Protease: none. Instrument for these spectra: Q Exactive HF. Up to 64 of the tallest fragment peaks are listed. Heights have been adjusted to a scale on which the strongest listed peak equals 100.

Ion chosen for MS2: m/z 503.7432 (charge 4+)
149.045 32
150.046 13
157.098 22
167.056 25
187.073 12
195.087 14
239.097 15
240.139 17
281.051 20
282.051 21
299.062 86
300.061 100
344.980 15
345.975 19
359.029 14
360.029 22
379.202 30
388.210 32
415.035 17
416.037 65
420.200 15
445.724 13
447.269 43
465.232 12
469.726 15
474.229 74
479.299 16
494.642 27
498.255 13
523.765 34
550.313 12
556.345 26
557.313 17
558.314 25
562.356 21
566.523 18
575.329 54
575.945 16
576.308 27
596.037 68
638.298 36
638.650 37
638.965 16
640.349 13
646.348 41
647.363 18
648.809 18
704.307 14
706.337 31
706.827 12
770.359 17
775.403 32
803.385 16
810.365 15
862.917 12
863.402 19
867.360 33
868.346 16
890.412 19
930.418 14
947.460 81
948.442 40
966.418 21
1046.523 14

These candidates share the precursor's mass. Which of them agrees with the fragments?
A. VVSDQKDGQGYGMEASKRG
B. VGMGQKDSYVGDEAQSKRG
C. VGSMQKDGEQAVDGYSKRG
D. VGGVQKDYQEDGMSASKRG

B = VGMGQKDSYVGDEAQSKRG. The b and y ions that match come to 2 for A, 17 for B, 4 for C and 4 for D.

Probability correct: 99%
Annotated peaks:
y9 947.460
y9^2+ 474.229
y5 575.329
y4 447.269
b9-H2O 948.442
y18^3+ 638.298
y10^2+ 523.765
y7 775.403
y7^2+ 388.210
y13^2+ 706.337
y7-H2O^2+ 379.202
b2 157.098
b9 966.418
y12^2+ 648.809
y14^2+ 770.359
y5-H2O 557.313
b8 803.385
y10 1046.523
y9-NH3 930.418
y8^2+ 445.724
y16^2+ 862.917
y9-H2O^2+ 465.232